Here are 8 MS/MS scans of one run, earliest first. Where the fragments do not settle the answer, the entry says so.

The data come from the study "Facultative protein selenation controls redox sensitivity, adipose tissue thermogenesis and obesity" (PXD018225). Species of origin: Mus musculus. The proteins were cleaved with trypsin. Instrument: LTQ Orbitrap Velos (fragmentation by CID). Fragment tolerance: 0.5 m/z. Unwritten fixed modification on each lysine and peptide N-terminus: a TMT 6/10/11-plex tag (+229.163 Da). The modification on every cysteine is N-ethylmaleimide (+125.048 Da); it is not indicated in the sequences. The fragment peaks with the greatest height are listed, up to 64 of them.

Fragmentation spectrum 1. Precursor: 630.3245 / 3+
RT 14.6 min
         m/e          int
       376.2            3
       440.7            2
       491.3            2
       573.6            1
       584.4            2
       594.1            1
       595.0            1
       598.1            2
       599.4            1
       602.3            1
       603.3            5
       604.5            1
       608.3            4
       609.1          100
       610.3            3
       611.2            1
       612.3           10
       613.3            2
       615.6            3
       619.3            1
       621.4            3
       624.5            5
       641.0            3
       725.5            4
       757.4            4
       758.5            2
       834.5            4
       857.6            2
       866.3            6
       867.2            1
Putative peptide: TYDRDNSGM[Oxidation]IDK
How sure: 55%
Interpreted peaks: [(609.1, "b3"), (624.5, "p-H2O^3+"), (641.0, "y9^2+"), (757.4, "b11^2+")]

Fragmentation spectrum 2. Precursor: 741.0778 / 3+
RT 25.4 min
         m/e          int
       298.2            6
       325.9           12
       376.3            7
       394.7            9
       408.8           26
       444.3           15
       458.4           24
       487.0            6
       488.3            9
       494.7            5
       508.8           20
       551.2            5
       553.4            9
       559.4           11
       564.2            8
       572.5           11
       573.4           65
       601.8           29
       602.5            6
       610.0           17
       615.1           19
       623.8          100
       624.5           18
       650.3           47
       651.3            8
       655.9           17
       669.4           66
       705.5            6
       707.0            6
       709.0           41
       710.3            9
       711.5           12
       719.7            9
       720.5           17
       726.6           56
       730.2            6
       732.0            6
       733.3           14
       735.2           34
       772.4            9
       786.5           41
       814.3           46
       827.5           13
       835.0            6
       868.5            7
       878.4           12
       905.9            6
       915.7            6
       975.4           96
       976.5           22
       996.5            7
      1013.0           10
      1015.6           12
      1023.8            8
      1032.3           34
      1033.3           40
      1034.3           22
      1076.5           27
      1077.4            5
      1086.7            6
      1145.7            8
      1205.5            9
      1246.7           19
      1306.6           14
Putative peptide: KTQVTETPCPPPSPR
How sure: 99%
Interpreted peaks: [(325.9, "y6^2+"), (408.8, "b3^2+"), (458.4, "b4^2+"), (488.3, "y8^2+"), (508.8, "b5^2+"), (553.4, "y5"), (559.4, "a1"), (573.4, "b6^2+"), (615.1, "b7-H2O^2+"), (623.8, "b7^2+"), (650.3, "y6"), (651.3, "y6 M+1"), (735.2, "p-H2O^3+"), (786.5, "b9^2+"), (835.0, "b10^2+"), (878.4, "y7"), (915.7, "b4"), (975.4, "y8 or b13^2+"), (1076.5, "y9"), (1077.4, "y9 M+1"), (1145.7, "b6"), (1205.5, "y10"), (1246.7, "b7"), (1306.6, "y11")]

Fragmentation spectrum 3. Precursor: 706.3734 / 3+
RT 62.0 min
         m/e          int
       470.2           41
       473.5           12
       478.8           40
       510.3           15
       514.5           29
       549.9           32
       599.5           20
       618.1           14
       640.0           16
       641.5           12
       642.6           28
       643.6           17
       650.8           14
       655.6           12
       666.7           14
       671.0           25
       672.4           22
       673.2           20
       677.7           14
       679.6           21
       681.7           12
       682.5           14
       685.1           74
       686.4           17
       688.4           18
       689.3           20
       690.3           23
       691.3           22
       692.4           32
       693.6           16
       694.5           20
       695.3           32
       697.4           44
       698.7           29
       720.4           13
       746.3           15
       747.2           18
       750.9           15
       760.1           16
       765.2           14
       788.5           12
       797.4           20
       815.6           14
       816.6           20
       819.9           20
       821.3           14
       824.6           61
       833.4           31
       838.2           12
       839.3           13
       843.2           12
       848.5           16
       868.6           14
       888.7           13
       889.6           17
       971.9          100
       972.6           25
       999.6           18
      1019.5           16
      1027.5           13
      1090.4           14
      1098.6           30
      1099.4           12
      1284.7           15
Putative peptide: GVQGASNLAAWSM[Oxidation]EPVVR
How sure: 99%
Interpreted peaks: [(470.2, "y4"), (514.5, "b9^2+ or b3"), (549.9, "b10^2+"), (599.5, "y5"), (695.3, "y12^2+"), (746.3, "y6"), (760.1, "b13^2+"), (824.6, "b14^2+"), (833.4, "y7"), (971.9, "b17^2+"), (1019.5, "y8"), (1027.5, "b9"), (1090.4, "y9"), (1098.6, "b10"), (1099.4, "b10 M+1"), (1284.7, "b11")]

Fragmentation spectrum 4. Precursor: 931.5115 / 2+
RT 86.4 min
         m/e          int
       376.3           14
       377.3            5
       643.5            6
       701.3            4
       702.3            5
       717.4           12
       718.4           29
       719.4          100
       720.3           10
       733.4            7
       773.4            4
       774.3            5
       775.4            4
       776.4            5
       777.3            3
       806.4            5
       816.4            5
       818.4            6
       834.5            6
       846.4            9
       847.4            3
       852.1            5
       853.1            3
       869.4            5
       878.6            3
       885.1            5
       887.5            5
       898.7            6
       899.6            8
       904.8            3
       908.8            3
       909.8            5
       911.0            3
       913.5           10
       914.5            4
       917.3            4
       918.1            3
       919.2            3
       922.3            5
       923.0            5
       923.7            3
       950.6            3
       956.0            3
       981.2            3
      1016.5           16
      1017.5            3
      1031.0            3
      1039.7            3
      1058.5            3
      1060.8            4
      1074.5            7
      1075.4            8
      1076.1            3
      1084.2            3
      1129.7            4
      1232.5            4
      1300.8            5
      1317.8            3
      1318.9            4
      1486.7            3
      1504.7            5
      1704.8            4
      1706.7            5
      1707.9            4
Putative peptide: QGFGNLPICMAK
How sure: 90%
Interpreted peaks: [(376.3, "y1"), (377.3, "y1 M+1"), (733.4, "b5"), (806.4, "y4"), (818.4, "a6"), (846.4, "b6"), (847.4, "b6 M+1"), (1016.5, "y6"), (1017.5, "y6 M+1"), (1129.7, "y7"), (1300.8, "y9"), (1486.7, "b11"), (1504.7, "y11")]

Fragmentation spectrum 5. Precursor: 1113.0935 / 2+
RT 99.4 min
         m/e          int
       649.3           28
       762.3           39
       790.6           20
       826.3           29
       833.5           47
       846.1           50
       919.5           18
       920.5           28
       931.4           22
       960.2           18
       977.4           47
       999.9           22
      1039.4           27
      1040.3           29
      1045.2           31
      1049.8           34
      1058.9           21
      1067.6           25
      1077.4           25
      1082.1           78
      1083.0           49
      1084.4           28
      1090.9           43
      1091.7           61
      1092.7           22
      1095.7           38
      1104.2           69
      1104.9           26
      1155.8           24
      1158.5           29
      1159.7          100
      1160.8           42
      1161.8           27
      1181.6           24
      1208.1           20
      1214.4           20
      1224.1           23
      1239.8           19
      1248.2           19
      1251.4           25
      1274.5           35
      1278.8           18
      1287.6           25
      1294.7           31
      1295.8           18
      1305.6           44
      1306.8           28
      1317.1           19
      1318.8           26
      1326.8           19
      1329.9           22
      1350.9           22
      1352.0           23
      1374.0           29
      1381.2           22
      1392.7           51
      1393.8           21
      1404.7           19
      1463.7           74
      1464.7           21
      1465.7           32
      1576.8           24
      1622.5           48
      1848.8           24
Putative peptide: FNGTIASFNINTNAWVAR
How sure: 90%
Interpreted peaks: [(649.3, "b4"), (762.3, "b5"), (833.5, "b6"), (920.5, "b7"), (931.4, "y8"), (1067.6, "b8"), (1104.2, "p-H2O^2+"), (1158.5, "y10"), (1181.6, "b9"), (1287.6, "y11-H2O"), (1294.7, "b10"), (1295.8, "b10 M+1"), (1305.6, "y11"), (1306.8, "y11 M+1"), (1392.7, "y12"), (1393.8, "y12 M+1"), (1463.7, "y13"), (1464.7, "y13 M+1"), (1576.8, "y14"), (1848.8, "y17")]

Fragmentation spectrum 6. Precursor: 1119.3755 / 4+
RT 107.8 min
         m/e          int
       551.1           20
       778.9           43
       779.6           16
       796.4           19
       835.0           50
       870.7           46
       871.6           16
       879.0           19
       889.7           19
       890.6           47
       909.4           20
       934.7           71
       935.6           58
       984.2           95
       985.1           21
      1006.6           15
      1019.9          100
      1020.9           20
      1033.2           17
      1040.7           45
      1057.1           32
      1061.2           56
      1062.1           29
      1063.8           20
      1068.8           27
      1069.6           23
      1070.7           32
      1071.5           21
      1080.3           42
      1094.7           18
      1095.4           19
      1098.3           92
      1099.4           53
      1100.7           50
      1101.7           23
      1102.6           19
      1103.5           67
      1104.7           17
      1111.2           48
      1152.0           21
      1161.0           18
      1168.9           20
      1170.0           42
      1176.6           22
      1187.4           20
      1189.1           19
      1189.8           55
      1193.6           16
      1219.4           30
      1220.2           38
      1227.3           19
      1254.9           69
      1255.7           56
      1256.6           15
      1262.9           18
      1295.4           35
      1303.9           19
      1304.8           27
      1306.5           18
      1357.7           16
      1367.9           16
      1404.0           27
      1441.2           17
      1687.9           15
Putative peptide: QSKPVTTPEEIAQVATISANGDKDIGNIISDAM[Oxidation]K
How sure: 99%
Interpreted peaks: [(779.6, "y18^3+ or y5-NH3"), (796.4, "y5"), (835.0, "b11^2+"), (870.7, "b12^2+"), (909.4, "y6"), (934.7, "b13^2+"), (984.2, "b14^2+"), (1019.9, "b15^2+"), (1033.2, "y15^2+"), (1057.1, "b24^3+"), (1068.8, "y16^2+"), (1094.7, "b25^3+"), (1152.0, "b27^3+"), (1168.9, "y18^2+"), (1170.0, "b18^2+"), (1176.6, "y9-NH3"), (1193.6, "y9"), (1219.4, "y19^2+"), (1227.3, "b29^3+"), (1254.9, "y20^2+"), (1262.9, "b20^2+"), (1306.5, "y10"), (1404.0, "y23^2+")]

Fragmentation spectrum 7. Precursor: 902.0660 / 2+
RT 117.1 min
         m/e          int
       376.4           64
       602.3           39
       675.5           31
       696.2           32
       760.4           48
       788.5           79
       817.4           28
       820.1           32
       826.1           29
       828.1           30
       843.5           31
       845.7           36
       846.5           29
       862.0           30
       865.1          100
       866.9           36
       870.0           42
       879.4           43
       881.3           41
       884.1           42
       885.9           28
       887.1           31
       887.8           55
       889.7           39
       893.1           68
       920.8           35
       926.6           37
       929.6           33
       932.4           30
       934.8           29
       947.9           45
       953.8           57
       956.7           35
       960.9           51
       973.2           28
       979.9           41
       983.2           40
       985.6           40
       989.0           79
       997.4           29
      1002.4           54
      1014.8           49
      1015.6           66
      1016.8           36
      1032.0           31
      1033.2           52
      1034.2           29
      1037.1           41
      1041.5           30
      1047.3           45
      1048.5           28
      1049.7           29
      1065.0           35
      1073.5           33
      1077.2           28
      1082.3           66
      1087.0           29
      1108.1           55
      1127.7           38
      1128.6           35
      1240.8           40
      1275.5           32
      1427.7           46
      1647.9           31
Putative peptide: GLQFIQSTLPLK
How sure: 60%
Interpreted peaks: [(376.4, "y1"), (675.5, "b4"), (788.5, "b5"), (893.1, "p-H2O^2+"), (985.6, "b7-H2O"), (1015.6, "y7"), (1016.8, "y7 M+1")]

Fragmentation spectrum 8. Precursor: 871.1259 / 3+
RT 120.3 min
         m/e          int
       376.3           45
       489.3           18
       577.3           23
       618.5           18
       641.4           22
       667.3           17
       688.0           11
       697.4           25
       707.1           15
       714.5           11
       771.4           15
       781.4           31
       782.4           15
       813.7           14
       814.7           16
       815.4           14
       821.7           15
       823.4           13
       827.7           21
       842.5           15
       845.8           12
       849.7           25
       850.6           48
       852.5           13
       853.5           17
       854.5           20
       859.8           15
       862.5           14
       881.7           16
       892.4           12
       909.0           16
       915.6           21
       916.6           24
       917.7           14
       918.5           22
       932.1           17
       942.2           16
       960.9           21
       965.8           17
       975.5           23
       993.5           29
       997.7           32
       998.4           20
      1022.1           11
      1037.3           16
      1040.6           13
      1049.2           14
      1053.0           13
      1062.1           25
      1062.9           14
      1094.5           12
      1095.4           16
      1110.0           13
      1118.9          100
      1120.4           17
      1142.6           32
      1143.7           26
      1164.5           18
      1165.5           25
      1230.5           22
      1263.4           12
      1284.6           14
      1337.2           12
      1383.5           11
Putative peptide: ATAIQVTDISGGCGAMYEIK
How sure: 90%
Interpreted peaks: [(376.3, "y1"), (489.3, "y2"), (618.5, "y3"), (697.4, "b5-NH3"), (714.5, "b5"), (781.4, "y4"), (782.4, "y4 M+1"), (850.6, "b15^2+"), (997.7, "b17^2+"), (1040.6, "y7"), (1062.1, "b18^2+"), (1118.9, "b19^2+"), (1142.6, "b9"), (1143.7, "b9 M+1")]